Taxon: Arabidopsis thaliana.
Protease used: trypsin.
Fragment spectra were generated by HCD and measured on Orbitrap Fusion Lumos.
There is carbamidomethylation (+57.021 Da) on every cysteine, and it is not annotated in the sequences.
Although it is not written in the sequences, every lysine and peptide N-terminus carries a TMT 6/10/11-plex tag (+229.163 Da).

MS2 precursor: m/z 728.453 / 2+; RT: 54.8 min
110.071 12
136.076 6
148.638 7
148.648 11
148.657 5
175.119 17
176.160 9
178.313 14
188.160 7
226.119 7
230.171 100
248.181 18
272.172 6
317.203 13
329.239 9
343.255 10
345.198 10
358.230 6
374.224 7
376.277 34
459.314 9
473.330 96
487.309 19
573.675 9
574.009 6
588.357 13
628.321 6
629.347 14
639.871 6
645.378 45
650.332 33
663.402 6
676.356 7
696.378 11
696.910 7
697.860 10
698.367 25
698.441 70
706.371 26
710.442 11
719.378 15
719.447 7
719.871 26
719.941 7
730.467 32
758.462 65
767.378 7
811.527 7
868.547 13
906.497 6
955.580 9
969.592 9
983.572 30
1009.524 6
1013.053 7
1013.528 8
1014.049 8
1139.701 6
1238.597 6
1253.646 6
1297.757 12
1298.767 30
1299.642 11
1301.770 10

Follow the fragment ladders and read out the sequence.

With a charge of 2+, the precursor at m/z 728.453 amounts to 1454.891 Da as a neutral molecule.

From a start of water plus a proton (19.018), the y ions read from the C-terminal end:
y1 376.277: +357.259 = K(+229.16)
y2 473.330: +97.053 = P
y4 698.441: +225.111 = possibly P + Q
y5 811.527: +113.086 = L/I
y6 868.547: +57.020 = G
y7 969.592: +101.045 = T
y9 1139.701: +170.109 = possibly A + V, or G + L/I
Spacing between the final y ion and MH+: 316.20 = S with the terminal +229.16

b ions: N-terminus first, starting mass one proton (1.007):
b1 317.203: +316.196 = S with the terminal +229.16
b2 374.224: +57.021 = G
b3 487.309: +113.085 = L/I
b4 588.357: +101.048 = T
b5 645.378: +57.021 = G
b6 758.462: +113.084 = L/I
b8 983.572: +225.110 = possibly P + Q
From the end of the b ladder to the whole peptide (MH+, less water): 454.32 = possibly K(+229.16) + P

Together the steps give SGLTGL<225.110>PK, with each open stretch written as its mass. Mass does not tell L from I, so L stands for either.

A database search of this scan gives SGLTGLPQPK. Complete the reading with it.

225.110 = PQ (calculated 225.111)
Its calculated mass is 1454.886 Da, and the precursor gives 1454.891.

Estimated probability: 0.99
Annotated peaks: {"226.119": "internal PQ", "230.171": "tag ion", "317.203": "b1", "374.224": "b2", "376.277": "y1", "459.314": "a3", "473.330": "y2", "487.309": "b3", "588.357": "b4", "645.378": "b5", "698.441": "y4", "719.447": "parent-H2O^2", "719.941": "parent-NH3^2", "730.467": "a6", "758.462": "b6", "811.527": "y5", "868.547": "y6", "955.580": "a8", "969.592": "y7", "983.572": "b8", "1139.701": "y9"}